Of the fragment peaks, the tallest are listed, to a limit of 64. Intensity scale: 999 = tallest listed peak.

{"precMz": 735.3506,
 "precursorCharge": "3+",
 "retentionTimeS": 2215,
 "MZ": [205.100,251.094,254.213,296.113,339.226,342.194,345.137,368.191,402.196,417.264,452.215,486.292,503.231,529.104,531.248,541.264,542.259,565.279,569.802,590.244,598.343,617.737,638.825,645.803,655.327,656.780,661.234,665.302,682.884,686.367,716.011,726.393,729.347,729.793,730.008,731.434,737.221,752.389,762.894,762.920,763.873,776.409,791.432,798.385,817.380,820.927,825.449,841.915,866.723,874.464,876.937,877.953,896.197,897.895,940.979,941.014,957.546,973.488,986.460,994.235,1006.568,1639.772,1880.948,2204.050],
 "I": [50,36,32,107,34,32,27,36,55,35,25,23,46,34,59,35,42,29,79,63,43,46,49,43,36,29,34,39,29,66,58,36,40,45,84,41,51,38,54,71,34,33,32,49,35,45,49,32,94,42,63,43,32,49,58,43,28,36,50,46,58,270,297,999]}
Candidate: C(+57.02)YKLDGVDDTEEYLATRR
How sure: 60%
Lower-ranked matches: nothing close
Precursor neutral mass: 2203.030 Da
Fragment ions:
- a(2), 296.113
- b(4), 565.279
- y(9)(2+), 569.802
- parent-H2O(3+), 729.347
- y(15)(2+), 876.937
- y(16)(2+), 940.979
- y(14), 1639.772
- y(16), 1880.948
- parent, 2204.050

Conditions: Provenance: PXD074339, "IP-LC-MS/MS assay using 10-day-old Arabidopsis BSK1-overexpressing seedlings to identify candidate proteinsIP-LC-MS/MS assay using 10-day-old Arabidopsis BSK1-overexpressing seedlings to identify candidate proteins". Organism: Arabidopsis thaliana. Recorded for this sample: material: seedlings; time: 10 days; extract: anti-GFP immunoprecipitation. Protease used: trypsin. Instrument: timsTOF Pro, CID.